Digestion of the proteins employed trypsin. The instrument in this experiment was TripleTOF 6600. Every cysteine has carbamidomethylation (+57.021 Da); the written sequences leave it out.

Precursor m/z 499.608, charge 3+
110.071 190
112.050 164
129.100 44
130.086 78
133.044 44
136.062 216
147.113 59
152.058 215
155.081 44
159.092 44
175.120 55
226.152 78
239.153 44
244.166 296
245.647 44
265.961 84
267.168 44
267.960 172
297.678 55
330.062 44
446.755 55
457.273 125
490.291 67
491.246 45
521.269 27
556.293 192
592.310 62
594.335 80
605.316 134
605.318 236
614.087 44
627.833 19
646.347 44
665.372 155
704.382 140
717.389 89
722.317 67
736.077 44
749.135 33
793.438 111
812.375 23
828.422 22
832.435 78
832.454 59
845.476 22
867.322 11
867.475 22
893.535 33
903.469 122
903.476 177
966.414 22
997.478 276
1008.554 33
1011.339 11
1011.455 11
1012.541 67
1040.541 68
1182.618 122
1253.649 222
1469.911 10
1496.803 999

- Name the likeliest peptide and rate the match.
  #1 VRPHDVQAHAAAPK (secure)

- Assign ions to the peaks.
  147.113 y1 | 244.166 y2 | 457.273 y5 | 594.335 y6 | 665.372 y7 | 793.438 y8 | 446.755 y9(2+) | 490.291 b4 | 245.647 b4(2+) | 605.316 b5 | 704.382 b6 | 832.435 b7 | 903.476 b8 | 1040.541 b9 | 556.293 b10(2+) | 1182.618 b11 | 1253.649 b12 | 130.086 y1-NH3 | 239.153 b2-NH3 | 1012.541 a9 | 1496.803 parent | 110.071 Imm-H